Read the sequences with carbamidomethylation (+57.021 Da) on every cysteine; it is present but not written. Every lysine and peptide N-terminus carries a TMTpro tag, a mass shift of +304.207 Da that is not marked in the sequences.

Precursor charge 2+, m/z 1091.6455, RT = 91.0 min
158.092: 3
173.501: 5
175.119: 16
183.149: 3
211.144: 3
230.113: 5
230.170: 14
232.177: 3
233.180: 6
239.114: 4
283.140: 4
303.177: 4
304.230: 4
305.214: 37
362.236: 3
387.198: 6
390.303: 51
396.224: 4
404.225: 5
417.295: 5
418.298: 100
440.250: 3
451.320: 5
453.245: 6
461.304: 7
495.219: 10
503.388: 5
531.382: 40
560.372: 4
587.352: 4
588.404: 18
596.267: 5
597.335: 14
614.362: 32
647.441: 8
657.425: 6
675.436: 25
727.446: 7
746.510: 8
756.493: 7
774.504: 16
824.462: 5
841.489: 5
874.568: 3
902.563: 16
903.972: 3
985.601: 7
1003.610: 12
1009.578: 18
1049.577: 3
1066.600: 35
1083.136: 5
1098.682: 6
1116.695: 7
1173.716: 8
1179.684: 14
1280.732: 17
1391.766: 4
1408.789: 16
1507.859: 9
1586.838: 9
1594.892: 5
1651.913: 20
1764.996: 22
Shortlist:
1) IIGSVQTLGPANLPLTQR 0.99
Molecular formula: C91[13C]7H169N25[15N]2O28
Monoisotopic mass: 2181.2806 Da
Precursor error: -1.9 ppm
Share of listed intensity explained: 87%
Bond coverage: 15 of 17
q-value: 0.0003
Protein match: Angiotensin-converting enzyme (Ace, P47820)
Protein positions: 126-143
Species: Rattus norvegicus
Observed mass: 2181.276 Da
Interpreted peaks: b1 418.298, a1 390.303, b2 531.382, tag ion 305.214, y10 1066.600, y5 614.362, b4 675.436, y17 1764.996, y16 1651.913, y9 1009.578, b3 588.404, y12 1280.732, y13 1408.789, y1 175.119, b6 902.563, b5 774.504, y11 1179.684, y5-NH3 597.335, b7 1003.610, y14 1507.859, b9 1173.716, a5 746.510, a4 647.441, b5-H2O 756.493, b7-H2O 985.601, y6 727.446, b8 1116.695, b4-H2O 657.425, b8-H2O 1098.682, y3-NH3 387.198, y15 1594.892, y3 404.225, y7-NH3 824.462, y7 841.489, a2 503.388, p-NH3++ 1083.136, int. QT 230.113, y2 303.177, y13-NH3 1391.766, int. PANL 396.224, int. PAN 283.140, int. LP 211.144, int. LP-CO 183.149, a6 874.568, y1-NH3 158.092, int. PLTQ 440.250, y10-NH3 1049.577

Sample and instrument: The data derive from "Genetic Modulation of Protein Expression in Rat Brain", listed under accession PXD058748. Sample from Rattus norvegicus. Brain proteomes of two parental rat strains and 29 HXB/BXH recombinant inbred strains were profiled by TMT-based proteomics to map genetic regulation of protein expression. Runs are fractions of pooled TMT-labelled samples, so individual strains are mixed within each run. Experimental condition: material: whole brain. enzyme=trypsin. The peptide ions were fragmented by HCD; the mass spectrometer was Orbitrap Fusion.